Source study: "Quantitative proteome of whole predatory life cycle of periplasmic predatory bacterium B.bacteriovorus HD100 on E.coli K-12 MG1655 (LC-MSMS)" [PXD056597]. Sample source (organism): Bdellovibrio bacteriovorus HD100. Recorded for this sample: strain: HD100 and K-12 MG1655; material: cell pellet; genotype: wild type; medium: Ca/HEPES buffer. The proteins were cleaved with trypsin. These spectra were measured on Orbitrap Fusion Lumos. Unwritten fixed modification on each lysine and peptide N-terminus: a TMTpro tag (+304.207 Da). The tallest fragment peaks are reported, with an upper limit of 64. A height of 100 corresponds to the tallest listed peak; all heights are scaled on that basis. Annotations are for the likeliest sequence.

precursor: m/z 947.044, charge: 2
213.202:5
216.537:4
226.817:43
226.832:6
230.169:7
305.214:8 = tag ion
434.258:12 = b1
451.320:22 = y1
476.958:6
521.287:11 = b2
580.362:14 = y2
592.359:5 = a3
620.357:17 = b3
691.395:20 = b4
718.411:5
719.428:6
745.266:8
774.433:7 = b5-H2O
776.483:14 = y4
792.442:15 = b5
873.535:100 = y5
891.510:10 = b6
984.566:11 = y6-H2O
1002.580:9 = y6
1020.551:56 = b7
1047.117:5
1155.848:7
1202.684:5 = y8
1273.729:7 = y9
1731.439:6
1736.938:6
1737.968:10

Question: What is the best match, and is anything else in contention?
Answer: ESVATVEPPVEK (confidence 99%)

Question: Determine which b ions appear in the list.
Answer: b1, b2, b3, b4, b5, b6 and b7.

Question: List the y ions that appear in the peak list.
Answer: y1, y2, y4, y5, y6, y8 and y9.

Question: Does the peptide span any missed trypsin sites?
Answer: There are none.

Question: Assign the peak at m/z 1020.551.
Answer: Peak m/z 1020.551 -> b7: the first 7 residues (ESVATVE), charge 1+.